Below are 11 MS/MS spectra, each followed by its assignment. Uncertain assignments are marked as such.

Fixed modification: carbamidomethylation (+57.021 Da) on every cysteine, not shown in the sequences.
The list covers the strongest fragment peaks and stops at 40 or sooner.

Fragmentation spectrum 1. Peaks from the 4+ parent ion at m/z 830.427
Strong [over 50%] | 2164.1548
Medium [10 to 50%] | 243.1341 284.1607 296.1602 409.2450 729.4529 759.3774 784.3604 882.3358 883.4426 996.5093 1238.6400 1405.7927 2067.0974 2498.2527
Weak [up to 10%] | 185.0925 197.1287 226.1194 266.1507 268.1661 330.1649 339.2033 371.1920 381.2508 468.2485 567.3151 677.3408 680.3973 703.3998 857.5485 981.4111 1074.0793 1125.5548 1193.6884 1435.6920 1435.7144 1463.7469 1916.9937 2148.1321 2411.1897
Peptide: [-17.0265]-QAILESPVSSCPPELANHPDAQHKPGTILTK
Conf.: 0.90
Intensity explained: 66%; Source protein: Probable ATP-dependent RNA helicase DDX23 (DDX23, Q9BUQ8); Position in protein: 781-811
Annotated peaks: y7 = 729.4529; y8 = 857.5485; y11 = 1193.6884; y13 = 1405.7927; y13(2+) = 703.3998; y19 = 2067.0974; y20 = 2164.1548; y22 = 2411.1897; y23 = 2498.2527; b3 = 296.1602; b4 = 409.2450; y20-NH3(2+) = 1074.0793; a3 = 268.1661; a4 = 381.2508; internal SP = 185.0925; internal PV = 197.1287; internal LE = 243.1341; internal SPV-H2O = 266.1507; internal SPV = 284.1607; internal LES = 330.1649; internal SPVS = 371.1920; internal PDAQHK = 677.3408

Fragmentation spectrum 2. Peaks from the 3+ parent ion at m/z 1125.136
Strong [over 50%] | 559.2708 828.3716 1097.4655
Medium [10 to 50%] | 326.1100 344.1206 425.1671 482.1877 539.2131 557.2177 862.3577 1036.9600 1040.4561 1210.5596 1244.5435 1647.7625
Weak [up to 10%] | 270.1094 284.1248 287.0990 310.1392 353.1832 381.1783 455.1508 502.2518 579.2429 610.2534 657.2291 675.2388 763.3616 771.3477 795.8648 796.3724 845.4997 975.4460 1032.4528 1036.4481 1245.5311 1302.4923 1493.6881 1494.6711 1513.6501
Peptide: GGGGDMAEPSEAGDAPPDDGPPGELGPDGPDGPEEK
Conf.: 0.90
Intensity explained: 83%; Source protein: U1 small nuclear ribonucleoprotein 70 kDa (SNRNP70, P08621); Position in protein: 311-346
Annotated peaks: y4 = 502.2518; y5 = 559.2708; y7 = 771.3477; y8 = 828.3716; y10 = 1040.4561; y11 = 1097.4655; y12 = 1210.5596; y15 = 1493.6881; y16(2+) = 795.8648; y17 = 1647.7625; y21(2+) = 1036.4481; b5 = 344.1206; b8 = 675.2388; b15 = 1302.4923; b5-H2O = 326.1100; b8-H2O = 657.2291; internal DGP = 270.1094; internal DAP = 284.1248; internal GGGD = 287.0990; internal PPD = 310.1392; internal DAPP = 381.1783; internal PPDD = 425.1671; internal PPDDG = 482.1877; internal PDGPDG = 539.2131; internal PSEAGD = 557.2177; internal PPDDGP = 579.2429; y16(2+) M+1 = 796.3724

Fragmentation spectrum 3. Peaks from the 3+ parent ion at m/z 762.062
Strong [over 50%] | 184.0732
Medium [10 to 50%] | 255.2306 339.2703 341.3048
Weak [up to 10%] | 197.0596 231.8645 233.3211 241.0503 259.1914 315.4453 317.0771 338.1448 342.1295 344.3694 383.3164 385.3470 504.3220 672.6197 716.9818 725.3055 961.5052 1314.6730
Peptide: NHDVTEQPMVLEKTASLMLK
Conf.: 0.60
Annotated peaks: y4 = 504.3220; b3(2+) = 184.0732

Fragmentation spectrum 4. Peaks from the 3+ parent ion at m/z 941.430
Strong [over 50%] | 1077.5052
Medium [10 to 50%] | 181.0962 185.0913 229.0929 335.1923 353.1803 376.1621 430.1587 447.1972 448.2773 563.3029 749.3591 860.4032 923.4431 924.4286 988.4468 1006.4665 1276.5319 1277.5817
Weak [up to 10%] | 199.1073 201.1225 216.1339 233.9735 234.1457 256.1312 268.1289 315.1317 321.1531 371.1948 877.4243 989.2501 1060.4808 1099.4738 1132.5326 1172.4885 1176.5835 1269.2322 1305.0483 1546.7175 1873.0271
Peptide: TTDEGAKNNEESPTATVAEQGEDITSK
Conf.: 0.90
Intensity explained: 62%; Source protein: Peptidyl-prolyl cis-trans isomerase FKBP5 (FKBP5, Q13451); Position in protein: 2-28
Annotated peaks: y2 = 234.1457; y3 = 335.1923; y4 = 448.2773; y5 = 563.3029; y7 = 749.3591; y8 = 877.4243; y9 = 1006.4665; y10 = 1077.5052; y11 = 1176.5835; y20(2+) = 1060.4808; b12 = 1276.5319; y2-H2O = 216.1339; y8-NH3 = 860.4032; y9-H2O = 988.4468; b2-H2O = 185.0913; internal PT-H2O = 181.0962; internal PT = 199.1073; internal TV = 201.1225; internal NN = 229.0929; internal EQG = 315.1317; internal PTAT = 371.1948; internal QGED = 430.1587

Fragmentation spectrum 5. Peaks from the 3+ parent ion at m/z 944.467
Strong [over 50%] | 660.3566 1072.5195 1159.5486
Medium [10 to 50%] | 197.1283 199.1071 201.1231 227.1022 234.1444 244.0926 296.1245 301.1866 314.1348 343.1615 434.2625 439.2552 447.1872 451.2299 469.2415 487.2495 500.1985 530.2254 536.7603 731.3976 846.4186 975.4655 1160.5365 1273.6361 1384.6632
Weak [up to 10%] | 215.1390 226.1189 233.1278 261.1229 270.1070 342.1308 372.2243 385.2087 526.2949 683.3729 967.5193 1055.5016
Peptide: SLGTGAPVIESPYGETISPEDAPESISK
Conf.: 0.90
Intensity explained: 75%; Source protein: Cleavage stimulation factor subunit 2 (CSTF2, P33240); Position in protein: 103-130
Annotated peaks: y2 = 234.1444; y4 = 434.2625; y6 = 660.3566; y7 = 731.3976; y8 = 846.4186; y9 = 975.4655; y10 = 1072.5195; y10(2+) = 536.7603; y11 = 1159.5486; b2 = 201.1231; b6 = 487.2495; b8 = 683.3729; y10-NH3 = 1055.5016; b6-H2O = 469.2415; internal PV = 197.1283; internal PE-CO = 199.1071; internal TI = 215.1390; internal GAP = 226.1189; internal PE = 227.1022; internal PY-CO = 233.1278; internal PY = 261.1229; internal ESP-H2O = 296.1245; internal ESP = 314.1348; internal PED = 342.1308; internal PVIE = 439.2552; internal PYGE = 447.1872

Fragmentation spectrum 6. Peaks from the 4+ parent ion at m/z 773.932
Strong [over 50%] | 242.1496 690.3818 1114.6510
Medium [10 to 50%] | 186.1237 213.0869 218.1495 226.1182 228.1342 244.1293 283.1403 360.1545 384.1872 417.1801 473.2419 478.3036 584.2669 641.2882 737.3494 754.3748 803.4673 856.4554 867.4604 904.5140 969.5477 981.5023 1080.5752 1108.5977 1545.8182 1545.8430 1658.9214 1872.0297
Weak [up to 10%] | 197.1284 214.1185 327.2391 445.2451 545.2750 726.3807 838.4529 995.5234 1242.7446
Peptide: GIALPANTAEGLLNVIGMDKPLTLPDFLAK
Conf.: 0.90
Intensity explained: 75%; Source protein: Adenosine deaminase (ADA, P00813); Position in protein: 35-64
Annotated peaks: y2 = 218.1495; y4 = 478.3036; y6 = 690.3818; y7 = 803.4673; y8 = 904.5140; y10 = 1114.6510; y11 = 1242.7446; y14 = 1545.8430; y15 = 1658.9214; y17 = 1872.0297; b3 = 242.1496; b11 = 995.5234; b12 = 1108.5977; internal NV-CO = 186.1237; internal PD = 213.0869; internal NV = 214.1185; internal LN = 228.1342; internal DK = 244.1293; internal PAN = 283.1403; internal PDF = 360.1545; internal PANT = 384.1872; internal IGMD = 417.1801; internal LPDF = 473.2419; internal PANTAE = 584.2669

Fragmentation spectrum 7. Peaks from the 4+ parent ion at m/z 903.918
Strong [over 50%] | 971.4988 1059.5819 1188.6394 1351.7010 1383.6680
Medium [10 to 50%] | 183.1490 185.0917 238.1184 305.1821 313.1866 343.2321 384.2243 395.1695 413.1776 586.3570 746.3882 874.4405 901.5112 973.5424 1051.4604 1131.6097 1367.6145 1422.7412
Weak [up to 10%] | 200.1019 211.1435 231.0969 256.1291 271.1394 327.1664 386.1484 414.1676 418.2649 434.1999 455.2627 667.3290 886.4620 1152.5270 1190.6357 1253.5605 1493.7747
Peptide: [+42.0106]-AEPSAATQSHSISSSSFGAEPSAPGGGGSPGACPALGTK
Conf.: 0.60
Annotated peaks: y3 = 305.1821; y4 = 418.2649; y6 = 586.3570; y7 = 746.3882; y9 = 874.4405; y10 = 971.4988; y16 = 1383.6680; y26(2+) = 1152.5270; internal PSA-H2O = 238.1184; internal PSA = 256.1291; internal PSAA = 327.1664; internal PGAC = 386.1484; internal PGGGGS = 413.1776

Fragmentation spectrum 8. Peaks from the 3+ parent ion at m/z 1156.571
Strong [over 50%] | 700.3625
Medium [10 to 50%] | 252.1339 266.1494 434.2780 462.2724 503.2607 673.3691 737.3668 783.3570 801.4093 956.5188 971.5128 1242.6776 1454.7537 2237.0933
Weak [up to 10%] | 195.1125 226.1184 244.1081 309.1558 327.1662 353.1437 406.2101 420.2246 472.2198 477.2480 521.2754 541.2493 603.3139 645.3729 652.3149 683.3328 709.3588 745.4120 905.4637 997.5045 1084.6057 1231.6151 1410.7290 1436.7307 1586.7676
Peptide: GAM[+15.9949]PPAPVPAGTPAPPGPATMMPDGTLGLTPPTTER
Conf.: 0.90
Intensity explained: 82%; Source protein: Non-POU domain-containing octamer-binding protein (NONO, Q15233); Position in protein: 399-434
Annotated peaks: y5 = 603.3139; y6 = 700.3625; y7 = 801.4093; y9 = 971.5128; y10 = 1084.6057; y12 = 1242.6776; y14 = 1454.7537; y22 = 2237.0933; b6 = 541.2493; b8 = 737.3668; b10 = 905.4637; b14 = 1231.6151; y6-NH3 = 683.3328; y9-H2O(2+) = 477.2480; y14-H2O = 1436.7307; b4-CH4SO = 309.1558; b5-CH4SO = 406.2101; b8-CH4SO = 673.3691; internal PP = 195.1125; internal PAG = 226.1184; internal PPG = 252.1339; internal PPA = 266.1494; internal PAGT = 327.1662; internal PAPPG = 420.2246; internal PPAPV = 462.2724; internal PPGPAT = 521.2754

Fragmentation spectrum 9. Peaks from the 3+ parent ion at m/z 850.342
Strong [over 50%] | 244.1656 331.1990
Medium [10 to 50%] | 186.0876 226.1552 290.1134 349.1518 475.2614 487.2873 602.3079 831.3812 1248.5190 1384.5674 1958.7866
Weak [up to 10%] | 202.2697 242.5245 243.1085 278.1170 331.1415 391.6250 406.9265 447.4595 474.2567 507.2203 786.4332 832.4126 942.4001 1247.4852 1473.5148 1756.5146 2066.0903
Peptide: NAYNQGLECDHGDDEGGDDGVSPK
Conf.: 0.90
Intensity explained: 74%; Source protein: Inositol 1,4,5-trisphosphate-gated calcium channel ITPR2 (ITPR2, Q14571); Position in protein: 2079-2102
Annotated peaks: y2 = 244.1656; y3 = 331.1990; y5 = 487.2873; y6 = 602.3079; y9 = 831.3812; y13 = 1247.4852; y14 = 1384.5674; y19 = 1958.7866; b2 = 186.0876; b3 = 349.1518; y2-H2O = 226.1552; y10-H2O = 942.4001; b3-H2O = 331.1415; internal NQ = 243.1085

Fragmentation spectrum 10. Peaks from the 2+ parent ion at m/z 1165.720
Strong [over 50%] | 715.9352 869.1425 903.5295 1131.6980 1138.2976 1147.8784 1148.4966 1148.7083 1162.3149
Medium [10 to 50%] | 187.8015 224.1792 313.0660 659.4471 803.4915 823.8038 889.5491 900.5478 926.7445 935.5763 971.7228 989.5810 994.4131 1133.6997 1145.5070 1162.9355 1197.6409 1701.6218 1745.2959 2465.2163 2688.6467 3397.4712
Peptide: unassigned

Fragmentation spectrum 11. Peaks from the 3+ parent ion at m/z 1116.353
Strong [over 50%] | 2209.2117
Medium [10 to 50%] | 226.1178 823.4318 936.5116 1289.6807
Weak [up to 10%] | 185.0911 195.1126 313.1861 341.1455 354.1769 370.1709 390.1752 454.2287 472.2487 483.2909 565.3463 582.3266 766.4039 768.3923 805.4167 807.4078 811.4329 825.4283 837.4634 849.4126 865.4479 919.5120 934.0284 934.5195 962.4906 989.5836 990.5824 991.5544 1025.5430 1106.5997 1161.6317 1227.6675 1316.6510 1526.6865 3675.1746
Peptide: no reliable match

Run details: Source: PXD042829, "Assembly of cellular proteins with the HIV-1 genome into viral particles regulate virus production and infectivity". organism=Homo sapiens. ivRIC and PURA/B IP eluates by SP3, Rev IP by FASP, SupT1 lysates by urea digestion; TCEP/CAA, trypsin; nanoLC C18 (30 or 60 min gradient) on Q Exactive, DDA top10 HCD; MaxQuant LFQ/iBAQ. The enzyme used for digestion was trypsin. For these measurements the instrument was Q Exactive. Where isotope peaks gave a fragment's charge, it was converted to its singly charged m/z.